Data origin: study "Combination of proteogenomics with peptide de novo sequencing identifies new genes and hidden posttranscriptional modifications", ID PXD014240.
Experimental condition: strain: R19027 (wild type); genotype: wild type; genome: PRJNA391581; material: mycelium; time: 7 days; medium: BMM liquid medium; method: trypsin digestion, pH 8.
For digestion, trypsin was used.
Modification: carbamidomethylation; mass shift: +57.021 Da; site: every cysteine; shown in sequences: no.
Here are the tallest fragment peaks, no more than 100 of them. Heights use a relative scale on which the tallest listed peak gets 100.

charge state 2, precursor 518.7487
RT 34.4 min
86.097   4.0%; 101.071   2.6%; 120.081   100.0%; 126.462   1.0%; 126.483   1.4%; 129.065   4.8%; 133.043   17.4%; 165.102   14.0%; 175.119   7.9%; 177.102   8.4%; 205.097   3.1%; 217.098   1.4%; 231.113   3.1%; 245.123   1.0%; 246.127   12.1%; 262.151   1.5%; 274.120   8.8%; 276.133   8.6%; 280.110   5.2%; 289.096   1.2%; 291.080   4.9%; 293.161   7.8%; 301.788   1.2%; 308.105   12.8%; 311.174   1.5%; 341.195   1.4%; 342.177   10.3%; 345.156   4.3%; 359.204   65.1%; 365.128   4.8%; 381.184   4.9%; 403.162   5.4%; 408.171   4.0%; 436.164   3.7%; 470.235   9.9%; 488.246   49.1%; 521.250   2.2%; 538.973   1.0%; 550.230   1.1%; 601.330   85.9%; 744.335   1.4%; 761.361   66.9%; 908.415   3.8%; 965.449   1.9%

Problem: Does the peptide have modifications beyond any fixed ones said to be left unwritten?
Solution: No, none to report.

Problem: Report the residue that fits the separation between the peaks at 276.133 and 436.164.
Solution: The distance between the peaks is 160.031, which fits the residue mass of cysteine (C) with carbamidomethylation, 160.031.

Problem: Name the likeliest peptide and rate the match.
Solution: AGFCLEPSR (almost certain)

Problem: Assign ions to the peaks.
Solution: immonium F (120.081) | y5 (601.330) | y6 (761.361) | y3 (359.204) | y4 (488.246) | immonium C(cam) (133.043) | internal FC (308.105) | internal CL-CO (246.127) | y3-NH3 (342.177) | y4-H2O (470.235) | internal CL (274.120) | b3 (276.133) | internal GF-CO (177.102) | y1 (175.119) | internal CLE (403.162) | internal FC-CO (280.110) | y6 2+ (381.184) | internal GFC (365.128) | b2 (129.065) | immonium L/I (86.097) | a4 (408.171) | b4 (436.164) | internal GF (205.097) | a2 (101.071) | y8 (965.449) | y2 (262.151) | y6-NH3 (744.335) | y3-H2O (341.195) | internal FCLE (550.230) | y2-NH3 (245.123)

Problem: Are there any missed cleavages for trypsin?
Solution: No, none.